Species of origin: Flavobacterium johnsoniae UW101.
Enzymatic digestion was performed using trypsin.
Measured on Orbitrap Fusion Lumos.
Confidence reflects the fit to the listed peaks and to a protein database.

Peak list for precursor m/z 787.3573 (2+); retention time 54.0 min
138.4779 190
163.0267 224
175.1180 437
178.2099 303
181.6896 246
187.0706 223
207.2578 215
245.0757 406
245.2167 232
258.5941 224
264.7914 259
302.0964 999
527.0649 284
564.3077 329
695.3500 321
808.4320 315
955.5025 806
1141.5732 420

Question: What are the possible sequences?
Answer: DEGMWFLMFIER
Estimated confidence: 99%

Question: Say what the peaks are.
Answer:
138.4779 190 ?
163.0267 224 ?
175.1180 437 y1
178.2099 303 ?
181.6896 246 ?
187.0706 223 int. EG
207.2578 215 ?
245.0757 406 b2
245.2167 232 ?
258.5941 224 ?
264.7914 259 ?
302.0964 999 b3
527.0649 284 ?
564.3077 329 y4
695.3500 321 y5
808.4320 315 y6
955.5025 806 y7
1141.5732 420 y8

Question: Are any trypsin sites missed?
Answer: None.

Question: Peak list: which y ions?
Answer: y1, y4, y5, y6, y7 and y8.